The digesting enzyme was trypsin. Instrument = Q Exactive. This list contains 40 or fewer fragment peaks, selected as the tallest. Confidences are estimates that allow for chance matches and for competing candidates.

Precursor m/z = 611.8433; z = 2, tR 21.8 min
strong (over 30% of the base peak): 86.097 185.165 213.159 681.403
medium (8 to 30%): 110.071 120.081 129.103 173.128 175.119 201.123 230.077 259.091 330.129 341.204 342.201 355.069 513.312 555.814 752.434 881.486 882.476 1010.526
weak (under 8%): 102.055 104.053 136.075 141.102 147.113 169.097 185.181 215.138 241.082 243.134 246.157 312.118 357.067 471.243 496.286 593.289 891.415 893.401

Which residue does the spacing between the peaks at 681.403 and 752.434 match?
A difference of 71.031 is observed; it matches alanine (A), residue mass 71.037.

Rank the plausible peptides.
1. VIEEAPAPGIAR (high, 99%)

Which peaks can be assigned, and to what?
86.097 -> imm(L/I), 102.055 -> imm(E), 141.102 -> int. AP-CO, 169.097 -> int. AP, 175.119 -> y1, 185.165 -> a2, 213.159 -> b2, 215.138 -> int. IE-CO, 241.082 -> int. EE-H2O, 243.134 -> int. IE, 246.157 -> y2, 259.091 -> int. EE, 312.118 -> int. EEA-H2O, 330.129 -> int. EEA, 341.204 -> y7++, 342.201 -> b3, 471.243 -> b4, 496.286 -> y5-NH3, 513.312 -> y5, 681.403 -> y7, 752.434 -> y8, 881.486 -> y9, 1010.526 -> y10